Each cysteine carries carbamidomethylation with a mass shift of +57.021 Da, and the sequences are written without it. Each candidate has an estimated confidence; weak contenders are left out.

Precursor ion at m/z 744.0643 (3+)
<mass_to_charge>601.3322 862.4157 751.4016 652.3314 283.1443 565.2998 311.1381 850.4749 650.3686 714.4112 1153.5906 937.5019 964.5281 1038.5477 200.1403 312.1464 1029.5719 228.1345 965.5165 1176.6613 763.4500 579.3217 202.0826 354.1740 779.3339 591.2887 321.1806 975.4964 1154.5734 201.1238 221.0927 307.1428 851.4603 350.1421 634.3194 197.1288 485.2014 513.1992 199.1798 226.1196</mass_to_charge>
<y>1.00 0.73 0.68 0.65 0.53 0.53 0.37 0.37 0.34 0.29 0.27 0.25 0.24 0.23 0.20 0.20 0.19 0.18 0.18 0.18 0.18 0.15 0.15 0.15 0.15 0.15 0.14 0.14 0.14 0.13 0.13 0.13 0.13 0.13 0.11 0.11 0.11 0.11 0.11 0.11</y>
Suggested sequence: ISHAGLALSNLDTSVVSPFSSK
Estimated probability: 0.99
PTMs: none
Theoretical neutral mass: 2229.1641 Da
Precursor error: +3.1 ppm
Explained intensity: 47%
Cleavages seen: 13 of 21
Order not shown by the fragments: I1-S2, H3-L6, S14-V15, P18-F19, S20-K22
Peak annotations:
- 321.1806: y3
- 565.2998: y5
- 652.3314: y6
- 751.4016: y7
- 937.5019: y9
- 1038.5477: y10
- 1153.5906: y11
- 201.1238: b2
- 579.3217: b6
- 650.3686: b7
- 763.4500: b8
- 850.4749: b9
- 964.5281: b10
- 634.3194: y6-H2O
- 200.1403: internal NL-CO
- 202.0826: internal SN
- 228.1345: internal NL

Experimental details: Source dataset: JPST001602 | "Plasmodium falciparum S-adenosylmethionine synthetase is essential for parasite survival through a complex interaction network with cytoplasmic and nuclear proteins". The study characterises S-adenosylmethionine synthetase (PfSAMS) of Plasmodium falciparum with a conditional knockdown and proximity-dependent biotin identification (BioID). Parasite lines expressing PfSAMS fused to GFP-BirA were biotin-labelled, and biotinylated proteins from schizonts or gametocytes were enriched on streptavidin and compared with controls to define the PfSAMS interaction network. Recorded for this sample: organism: Plasmodium falciparum; strain: NF54; extract: streptavidin pull-down of biotinylated proteins; method: nanoLC-MS/MS Orbitrap Exploris 480 DDA positive mode. The sample was digested using trypsin. Fragmentation = HCD.